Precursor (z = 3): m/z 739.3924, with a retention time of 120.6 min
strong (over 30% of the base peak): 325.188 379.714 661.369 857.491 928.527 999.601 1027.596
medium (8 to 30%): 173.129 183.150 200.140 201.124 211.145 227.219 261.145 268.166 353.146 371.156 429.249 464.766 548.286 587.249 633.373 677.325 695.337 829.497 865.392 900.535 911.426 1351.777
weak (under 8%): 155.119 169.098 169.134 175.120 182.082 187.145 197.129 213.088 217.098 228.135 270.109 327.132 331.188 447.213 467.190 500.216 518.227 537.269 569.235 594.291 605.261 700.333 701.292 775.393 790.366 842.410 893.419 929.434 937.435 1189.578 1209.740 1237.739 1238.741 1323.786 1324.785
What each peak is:
y2 +IE 261.145
y8 865.392
y11 +PIN 1189.578
b4 548.286
b5 +L 661.369
b5^2 331.188
b6^2 +P 379.714
b7 +V 857.491
b7^2 429.249
b8 +A 928.527
b8^2 464.766
b9 +V 1027.596
b11 +PI 1237.739
b12 +N 1351.777
a5 633.373
a7 829.497
a8 900.535
a9 999.601
a11 1209.740
a12 1323.786
internal PV-CO 169.134
internal SI-CO 173.129
internal LP-CO 183.150
internal PV 197.129
internal IN-CO 200.140
internal SI 201.124
internal LP 211.145
internal PD 213.088
internal IN 228.135
internal PVA 268.166
internal PDG 270.109
internal PIN 325.188
internal NPD 327.132
internal PDGT 371.156
internal PDGTF 518.227
internal PINPD 537.269
internal PINPDG 594.291
internal PDGTFS 605.261
b11 M+1 1238.741
a12 M+1 1324.785
Rank 1: RDIYLPVAVPINPDGTFSIE
Posterior probability: 90%
Chemical formula: C102H158N24O31 | Monoisotopic mass: 2215.1525 Da | Error: +1.3 ppm | Matched intensity: 81% | Peptide ends: one end was not made by the enzyme | Residues whose order the peaks leave open: R1-Y4, P10-I11, P13-S18, I19-E20

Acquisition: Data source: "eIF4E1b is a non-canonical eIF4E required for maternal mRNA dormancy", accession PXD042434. Origin (species): Danio rerio. The sample was digested using trypsin. Frag. method: HCD.